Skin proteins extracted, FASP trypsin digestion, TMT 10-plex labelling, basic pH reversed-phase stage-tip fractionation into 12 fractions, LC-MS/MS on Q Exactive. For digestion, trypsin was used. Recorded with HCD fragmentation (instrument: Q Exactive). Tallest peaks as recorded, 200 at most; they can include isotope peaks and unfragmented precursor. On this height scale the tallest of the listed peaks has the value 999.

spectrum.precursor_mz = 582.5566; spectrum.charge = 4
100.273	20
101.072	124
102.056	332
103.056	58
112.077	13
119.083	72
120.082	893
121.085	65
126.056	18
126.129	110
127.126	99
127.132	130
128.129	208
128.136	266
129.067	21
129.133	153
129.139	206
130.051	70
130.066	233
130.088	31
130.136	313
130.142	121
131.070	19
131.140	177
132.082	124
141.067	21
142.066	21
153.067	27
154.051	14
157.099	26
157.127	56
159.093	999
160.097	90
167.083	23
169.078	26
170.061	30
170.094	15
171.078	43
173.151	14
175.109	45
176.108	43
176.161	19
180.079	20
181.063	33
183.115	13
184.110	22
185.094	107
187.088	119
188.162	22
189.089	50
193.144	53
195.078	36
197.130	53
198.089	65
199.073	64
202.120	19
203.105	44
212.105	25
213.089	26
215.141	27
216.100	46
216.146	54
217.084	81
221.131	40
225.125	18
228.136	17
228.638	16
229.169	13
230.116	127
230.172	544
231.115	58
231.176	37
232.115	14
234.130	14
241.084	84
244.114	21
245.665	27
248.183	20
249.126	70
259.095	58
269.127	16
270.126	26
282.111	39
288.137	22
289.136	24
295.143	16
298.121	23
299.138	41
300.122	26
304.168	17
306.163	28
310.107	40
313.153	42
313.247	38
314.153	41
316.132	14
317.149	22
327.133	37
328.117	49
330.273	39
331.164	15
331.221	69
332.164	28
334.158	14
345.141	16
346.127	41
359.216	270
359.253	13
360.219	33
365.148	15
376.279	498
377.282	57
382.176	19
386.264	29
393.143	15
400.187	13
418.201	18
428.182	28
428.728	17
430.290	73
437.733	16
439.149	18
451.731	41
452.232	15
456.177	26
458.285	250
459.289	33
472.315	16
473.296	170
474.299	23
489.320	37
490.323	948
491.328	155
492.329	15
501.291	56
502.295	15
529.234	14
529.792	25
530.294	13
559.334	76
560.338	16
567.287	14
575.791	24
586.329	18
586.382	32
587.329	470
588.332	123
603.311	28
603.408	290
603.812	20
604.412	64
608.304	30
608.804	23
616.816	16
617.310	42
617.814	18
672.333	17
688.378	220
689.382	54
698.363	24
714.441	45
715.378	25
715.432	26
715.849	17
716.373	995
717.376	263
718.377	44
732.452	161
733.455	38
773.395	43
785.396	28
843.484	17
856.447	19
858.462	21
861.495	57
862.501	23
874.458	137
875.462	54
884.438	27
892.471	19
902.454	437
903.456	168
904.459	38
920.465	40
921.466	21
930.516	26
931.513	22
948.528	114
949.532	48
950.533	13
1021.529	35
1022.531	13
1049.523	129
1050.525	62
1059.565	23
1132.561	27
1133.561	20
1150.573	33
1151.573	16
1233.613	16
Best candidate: (tmt)-EVEEWFTTQSEELNK(tmt)
Assignment confidence: near certain
Modified residues: a TMT 6/10/11-plex tag on the N-terminus and a TMT 6/10/11-plex tag on K15; Elemental formula: C98[13C]8H161N21[15N]2O35; Precursor mass error: +10.2 ppm; Intensity explained: 82%; Bond coverage: 13 of 14; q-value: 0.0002; Protein match: Keratin, type I cuticular Ha4 (Krt34, Q9D646); Protein positions: 242-256; Order not fixed by the main ion series: T8-Q9
Assigned peaks: imm Q 101.072; imm E 102.056; imm F 120.082; imm F 13C 121.085; tag reporter 126.129; tag reporter 127.126; tag reporter 127.132; tag reporter 128.129; tag reporter 128.136; tag reporter 129.133; tag reporter 129.139; tag reporter 130.136; tag reporter 130.142; tag reporter 131.140; imm W 159.093; imm W 13C 160.097; internal-TT-CO 175.109; internal-TT-H2O 185.094; internal-SE-CO 189.089; internal-QS-H2O 198.089; internal-SE-H2O 199.073; internal-TQ-CO 202.120; internal-TT 203.105; internal-TQ-H2O 212.105; internal-QS 216.100; internal-SE 217.084; internal-FT-CO 221.131; internal-LN 228.136; internal-TQ 230.116; tag ion 230.172; internal-FT-H2O 231.115; tag ion 13C 231.176; internal-EE-H2O 241.084; y2++ 245.665; internal-FT 249.126; internal-EE 259.095; internal-EW-CO 288.137; internal-EW-H2O 298.121; internal-TQS-H2O 299.138; internal-WF-CO 306.163; internal-TTQ-H2O 313.153; internal-EW 316.132; internal-TQS 317.149; internal-QSE-H2O 327.133; internal-SEE-H2O 328.117; internal-TTQ 331.164; a1+ 331.221; internal-WF 334.158; internal-QSE 345.141; internal-SEE 346.127; b1+ 359.216; y1-NH3+ 359.253; b1+ 13C 360.219; y1+ 376.279; y1+ 13C 377.282; a2+ 430.290; b2+ 458.285; b2+ 13C 459.289; y2-H2O+ 472.315; y2-NH3+ 473.296; y2-NH3+ 13C 474.299; y2+ 490.323; y2+ 13C 491.328; y2+ 13C2 492.329; y7-H2O++ 529.792; y7-H2O++ 13C 530.294; a3+ 559.334; a3+ 13C 560.338; y3-NH3+ 586.382; b3+ 587.329; b3+ 13C 588.332; y3+ 603.408; y3+ 13C 604.412; a4+ 688.378; a4+ 13C 689.382; b4-H2O+ 698.363; y4-H2O+ 714.441; y4-NH3+ 715.432; b4+ 716.373; b4+ 13C 717.376; b4+ 13C2 718.377; y4+ 732.452; y4+ 13C 733.455; y5-H2O+ 843.484; y5+ 861.495; y5+ 13C 862.501; a5+ 874.458; a5+ 13C 875.462; b5-H2O+ 884.438; b5+ 902.454; b5+ 13C 903.456; b5+ 13C2 904.459; y6-H2O+ 930.516; y6-H2O+ 13C 931.513; y6+ 948.528; y6+ 13C 949.532; y6+ 13C2 950.533; a6+ 1021.529; a6+ 13C 1022.531; b6+ 1049.523; b6+ 13C 1050.525; y7-NH3+ 1059.565; b7-H2O+ 1132.561; b7-H2O+ 13C 1133.561; b7+ 1150.573; b7+ 13C 1151.573; b8-H2O+ 1233.613